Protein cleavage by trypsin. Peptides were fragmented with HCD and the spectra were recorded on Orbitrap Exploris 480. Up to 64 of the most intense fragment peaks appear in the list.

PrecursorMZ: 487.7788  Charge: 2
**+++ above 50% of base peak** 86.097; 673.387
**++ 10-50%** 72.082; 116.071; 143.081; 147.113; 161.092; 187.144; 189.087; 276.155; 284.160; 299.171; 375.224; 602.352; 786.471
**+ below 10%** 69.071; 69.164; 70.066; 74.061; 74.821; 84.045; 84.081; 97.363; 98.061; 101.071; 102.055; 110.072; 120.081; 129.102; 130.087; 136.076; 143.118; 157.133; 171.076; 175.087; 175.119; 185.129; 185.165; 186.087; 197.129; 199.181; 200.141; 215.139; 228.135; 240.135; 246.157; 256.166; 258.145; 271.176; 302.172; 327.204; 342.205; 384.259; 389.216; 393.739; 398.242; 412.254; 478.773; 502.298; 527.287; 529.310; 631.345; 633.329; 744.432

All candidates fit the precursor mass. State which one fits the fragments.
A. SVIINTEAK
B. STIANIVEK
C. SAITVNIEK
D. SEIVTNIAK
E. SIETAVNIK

B - STIANIVEK. The matched b and y ions number 1 for A, 9 for B, 3 for C, 1 for D and 1 for E.

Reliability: firm
Identified fragments:
72.082	imm(V)
74.061	imm(T)
84.045	imm(E-H2O)
84.081	imm(K-NH3)
86.097	imm(L/I)
102.055	imm(E)
129.102	y1-H2O
130.087	y1-NH3
147.113	y1
157.133	internal IA-CO
161.092	a2
171.076	b2-H2O
185.129	internal IA
186.087	internal AN
187.144	internal TI-CO
189.087	b2
197.129	internal TI-H2O
200.141	internal NI-CO
215.139	internal TI
228.135	internal NI
258.145	y2-H2O
276.155	y2
284.160	b3-H2O
299.171	internal IAN
302.172	b3
327.204	internal NIV
342.205	internal IVE
375.224	y3
393.739	y7++
398.242	internal ANIV
412.254	internal IANI
478.773	precursor-H2O++
602.352	y5
673.387	y6
786.471	y7